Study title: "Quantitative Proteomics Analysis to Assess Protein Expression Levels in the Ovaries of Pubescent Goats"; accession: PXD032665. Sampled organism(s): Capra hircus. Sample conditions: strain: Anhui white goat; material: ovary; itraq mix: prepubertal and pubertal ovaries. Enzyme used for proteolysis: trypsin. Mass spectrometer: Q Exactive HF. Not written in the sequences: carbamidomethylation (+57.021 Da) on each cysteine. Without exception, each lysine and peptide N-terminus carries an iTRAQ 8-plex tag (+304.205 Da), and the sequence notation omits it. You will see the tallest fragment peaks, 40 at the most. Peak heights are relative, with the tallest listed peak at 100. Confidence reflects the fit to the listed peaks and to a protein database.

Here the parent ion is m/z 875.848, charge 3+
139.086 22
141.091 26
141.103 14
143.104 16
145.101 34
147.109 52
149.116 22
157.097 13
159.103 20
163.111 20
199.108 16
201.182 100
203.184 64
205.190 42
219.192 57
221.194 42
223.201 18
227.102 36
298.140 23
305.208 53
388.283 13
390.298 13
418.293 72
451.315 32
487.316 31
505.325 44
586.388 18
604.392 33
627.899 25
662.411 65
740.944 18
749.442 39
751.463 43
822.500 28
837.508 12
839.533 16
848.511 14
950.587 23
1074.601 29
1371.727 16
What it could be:
1) LSVFAKPEAPEVSPNK, probability 99%
PTMs: only the fixed ones
Calculated mass: 2624.5306 Da
Intensity explained: 51%
Cleavages seen: 12 of 15
Matched peaks:
199.11 int(PE-CO)
227.10 int(PE)
298.14 int(PEA)
305.21 cleaved tag
390.30 a1
418.29 b1
451.32 y1
487.32 b2-H2O
505.33 b2
586.39 b3-H2O
604.39 b3
627.90 b6 2+
662.41 y3
740.94 b8 2+
749.44 y4
751.46 b4
822.50 b5
848.51 y5
1074.60 y7
1371.73 y10